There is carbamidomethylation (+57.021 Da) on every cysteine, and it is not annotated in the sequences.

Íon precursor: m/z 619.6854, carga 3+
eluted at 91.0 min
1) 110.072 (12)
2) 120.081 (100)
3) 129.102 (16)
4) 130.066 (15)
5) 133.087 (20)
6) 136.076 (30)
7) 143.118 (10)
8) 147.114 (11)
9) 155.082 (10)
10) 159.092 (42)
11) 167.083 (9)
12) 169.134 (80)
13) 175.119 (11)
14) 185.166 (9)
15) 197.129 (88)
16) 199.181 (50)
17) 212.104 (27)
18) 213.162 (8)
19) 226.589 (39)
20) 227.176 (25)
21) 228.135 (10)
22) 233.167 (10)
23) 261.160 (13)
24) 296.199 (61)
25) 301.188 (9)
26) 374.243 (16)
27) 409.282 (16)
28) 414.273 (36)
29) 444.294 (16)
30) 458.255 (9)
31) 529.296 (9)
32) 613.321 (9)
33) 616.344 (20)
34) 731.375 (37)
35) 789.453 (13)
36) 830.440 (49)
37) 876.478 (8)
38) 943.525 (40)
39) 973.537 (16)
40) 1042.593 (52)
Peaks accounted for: y1+ +K = 147.11 | y4+ +PAV = 414.27 | y5+ +D = 529.30 | y7+ +FI = 789.45 | y8+ +S = 876.48 | y9+ +P = 973.54 | b2+ +LL = 227.18 | b3+ +F = 374.24 | y1-H2O+ = 129.10 | a2+ = 199.18 | imm(F) = 120.08 | imm(W) = 159.09
Assignment: LLFLWPNPSFIDPAVK
Certainty: 99%
Could also be: none in contention
Formula: C93H137N19O21
Monoisotopic mass: 1856.0236 Da
Explained intensity: 32%
Cleavages seen: 8 of 15
From protein: (thale cress) hypothetical protein (At3g20680, A0A384KMG1)
Protein positions: 150-165
Taxon: Arabidopsis thaliana
Measured neutral mass: 1856.034 Da

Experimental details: Taxonomy: Arabidopsis thaliana. Sample conditions: strain: Col-0; genotype: wild type; treatment: 15N metabolic labelling. Protease: trypsin. Spectra were acquired by HCD fragmentation; the instrument was Orbitrap Exploris 240.